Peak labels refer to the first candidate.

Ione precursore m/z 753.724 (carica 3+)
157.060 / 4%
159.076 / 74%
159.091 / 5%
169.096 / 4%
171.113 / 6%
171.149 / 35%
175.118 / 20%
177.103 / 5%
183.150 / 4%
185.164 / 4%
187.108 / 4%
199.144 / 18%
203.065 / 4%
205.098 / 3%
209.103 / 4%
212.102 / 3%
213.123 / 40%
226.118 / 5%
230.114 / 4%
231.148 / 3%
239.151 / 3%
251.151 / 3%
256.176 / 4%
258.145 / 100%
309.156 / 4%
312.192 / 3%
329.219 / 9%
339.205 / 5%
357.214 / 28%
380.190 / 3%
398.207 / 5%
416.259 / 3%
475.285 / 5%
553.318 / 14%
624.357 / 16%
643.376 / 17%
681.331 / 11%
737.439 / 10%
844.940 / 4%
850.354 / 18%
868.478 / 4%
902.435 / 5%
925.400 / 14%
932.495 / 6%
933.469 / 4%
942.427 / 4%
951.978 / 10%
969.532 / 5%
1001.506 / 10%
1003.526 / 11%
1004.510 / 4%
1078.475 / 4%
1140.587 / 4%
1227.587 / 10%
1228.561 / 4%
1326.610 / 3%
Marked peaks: 175.118 (y1), 416.259 (y3), 553.318 (y4), 624.357 (y5), 737.439 (y6), 868.478 (y7), 969.532 (y8), 844.940 (y14^2), 902.435 (y15^2), 951.978 (y16^2), 1001.506 (y17^2), 159.076 (b2), 258.145 (b3), 357.214 (b4), 339.205 (b4-H2O), 329.219 (a4), 171.113 (int. AV), 171.149 (int. VV-CO), 199.144 (int. VV), 209.103 (int. AH)
Potential peptides:
#1 SAVVVDAEDRFTTMLAHQLR [very high, 99%]
Monoisotopic mass: 2258.1478 Da
Intensity explained: 61%
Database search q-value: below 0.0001
Residues the ladder does not order: S1-A2, A7-T12, Q18-L19

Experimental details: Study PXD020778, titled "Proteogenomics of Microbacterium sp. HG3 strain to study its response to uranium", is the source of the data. Sampled organism(s): Microbacterium sp. The sample: strain: HG3. The proteins had been digested by trypsin. The experiment used Q Exactive HF as its mass spectrometer.